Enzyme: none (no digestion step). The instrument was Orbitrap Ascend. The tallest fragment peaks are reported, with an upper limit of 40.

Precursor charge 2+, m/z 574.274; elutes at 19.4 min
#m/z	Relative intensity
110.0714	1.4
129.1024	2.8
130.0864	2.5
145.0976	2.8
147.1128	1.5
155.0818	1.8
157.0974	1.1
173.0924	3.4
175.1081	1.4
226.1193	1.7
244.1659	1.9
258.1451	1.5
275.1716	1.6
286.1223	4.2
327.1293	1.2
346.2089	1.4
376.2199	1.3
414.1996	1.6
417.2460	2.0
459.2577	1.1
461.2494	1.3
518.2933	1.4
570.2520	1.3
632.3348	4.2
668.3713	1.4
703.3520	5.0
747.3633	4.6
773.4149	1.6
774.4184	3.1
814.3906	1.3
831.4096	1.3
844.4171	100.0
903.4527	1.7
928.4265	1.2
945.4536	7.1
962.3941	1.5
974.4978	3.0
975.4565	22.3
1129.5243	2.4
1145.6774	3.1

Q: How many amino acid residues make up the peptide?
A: 11 residues.

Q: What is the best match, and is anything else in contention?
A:
#1 ATMPDNTAAQK 99%

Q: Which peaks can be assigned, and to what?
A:
- y1, 147.1128
- y2, 275.1716
- y3, 346.2089
- y4, 417.2460
- y5, 518.2933
- y6, 632.3348
- y7, 747.3633
- y8, 844.4171
- y9, 975.4565
- b2, 173.0924
- y1-H2O, 129.1024
- y1-NH3, 130.0864
- y2-NH3, 258.1451
- y8-NH3++, 414.1996
- b2-H2O, 155.0818
- b3-H2O, 286.1223
- a2, 145.0976
- PDN internal, 327.1293
- PDNTAA internal, 570.2520

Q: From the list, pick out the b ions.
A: b2.

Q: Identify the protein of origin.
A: Myosin-14 (MYH14, Q7Z406), residues 389 to 399.

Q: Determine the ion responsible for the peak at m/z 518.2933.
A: The identity of the m/z 518.2933 peak is y5: the last 5 residues (TAAQK), charge 1+.